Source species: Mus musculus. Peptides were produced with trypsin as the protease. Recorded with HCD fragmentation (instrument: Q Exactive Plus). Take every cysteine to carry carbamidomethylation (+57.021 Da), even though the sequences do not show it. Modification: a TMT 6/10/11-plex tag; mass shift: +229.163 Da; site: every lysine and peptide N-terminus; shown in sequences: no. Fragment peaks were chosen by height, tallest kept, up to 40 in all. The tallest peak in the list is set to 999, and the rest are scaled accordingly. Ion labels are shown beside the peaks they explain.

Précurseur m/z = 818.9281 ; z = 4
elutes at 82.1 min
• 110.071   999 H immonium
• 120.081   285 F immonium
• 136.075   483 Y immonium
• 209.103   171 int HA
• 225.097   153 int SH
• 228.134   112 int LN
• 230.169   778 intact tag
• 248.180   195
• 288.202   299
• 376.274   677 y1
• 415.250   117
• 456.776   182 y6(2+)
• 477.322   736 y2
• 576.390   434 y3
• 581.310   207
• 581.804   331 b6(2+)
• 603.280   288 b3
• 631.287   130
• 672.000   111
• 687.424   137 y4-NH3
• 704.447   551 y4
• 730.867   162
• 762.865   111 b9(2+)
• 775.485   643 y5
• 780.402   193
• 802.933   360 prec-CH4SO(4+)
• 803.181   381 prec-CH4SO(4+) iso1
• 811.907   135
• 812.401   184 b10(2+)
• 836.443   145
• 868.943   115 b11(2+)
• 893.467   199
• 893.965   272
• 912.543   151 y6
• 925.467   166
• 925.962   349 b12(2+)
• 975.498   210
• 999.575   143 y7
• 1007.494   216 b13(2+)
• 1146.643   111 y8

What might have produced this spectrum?
EEN[+0.9840]KSDM[+15.9949]NTVLNYIFSHAQVTK
Chance of being right: 0.90
Competing matches: EENKSDM[+15.9949]N[+0.9840]TVLNYIFSHAQVTK, probability 0.05

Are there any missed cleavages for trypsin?
Missed cleavage count: 1; located after K4.

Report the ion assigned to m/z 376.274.
It is y1 at m/z 376.274: the last residue (K), charge 1+.

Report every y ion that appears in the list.
y1, y2, y3, y4, y5, y6, y7 and y8.

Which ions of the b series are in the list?
b3, b6, b9, b10, b11, b12 and b13.